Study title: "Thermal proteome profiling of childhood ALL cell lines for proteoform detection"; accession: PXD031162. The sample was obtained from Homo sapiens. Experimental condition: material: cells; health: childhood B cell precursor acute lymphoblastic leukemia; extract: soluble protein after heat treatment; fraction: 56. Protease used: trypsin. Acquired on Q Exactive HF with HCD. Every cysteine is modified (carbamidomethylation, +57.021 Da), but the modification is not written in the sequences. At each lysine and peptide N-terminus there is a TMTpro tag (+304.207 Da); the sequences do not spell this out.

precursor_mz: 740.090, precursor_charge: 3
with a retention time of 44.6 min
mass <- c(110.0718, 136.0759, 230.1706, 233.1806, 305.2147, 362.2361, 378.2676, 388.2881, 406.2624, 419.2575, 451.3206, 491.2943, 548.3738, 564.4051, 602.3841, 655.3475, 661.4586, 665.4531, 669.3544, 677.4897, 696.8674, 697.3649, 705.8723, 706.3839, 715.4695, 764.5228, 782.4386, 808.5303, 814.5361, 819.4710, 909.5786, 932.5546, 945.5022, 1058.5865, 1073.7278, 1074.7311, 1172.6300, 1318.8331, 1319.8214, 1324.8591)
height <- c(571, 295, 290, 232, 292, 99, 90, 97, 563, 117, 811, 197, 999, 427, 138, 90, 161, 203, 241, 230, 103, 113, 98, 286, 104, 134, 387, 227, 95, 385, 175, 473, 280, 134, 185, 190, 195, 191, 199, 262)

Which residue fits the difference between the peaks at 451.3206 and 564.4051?
Spacing 113.0845 -> leucine or isoleucine (L/I), residue mass 113.0841.

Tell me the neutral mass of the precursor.
First m/z − 1.00728, then × 3: 2217.248 Da.

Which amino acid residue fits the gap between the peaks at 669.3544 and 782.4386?
They sit 113.0842 apart, and that matches leucine or isoleucine (L/I) (residue mass 113.0841).

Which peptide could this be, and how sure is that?
NYSIYLNHTMLLK
Estimated confidence: almost certain

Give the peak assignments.
imm H at 110.0718; imm Y at 136.0759; cleaved tag at 305.2147; b1 at 419.2575; y1 at 451.3206; y2 at 564.4051; b8++ at 655.3475; b3 at 669.3544; y3 at 677.4897; b9-H2O++ at 696.8674; b9-NH3++ at 697.3649; b9++ at 705.8723; b4 at 782.4386; y4 at 808.5303; y5 at 909.5786; b5 at 945.5022; b6 at 1058.5865; b7 at 1172.6300
Probably mixed in: TPVIVTLK, 2+, precursor 740.00. Ions: b3 at 602.3841; y3 at 665.4531; b4 at 715.4695; y4 at 764.5228; b5 at 814.5361; y7 at 1073.7278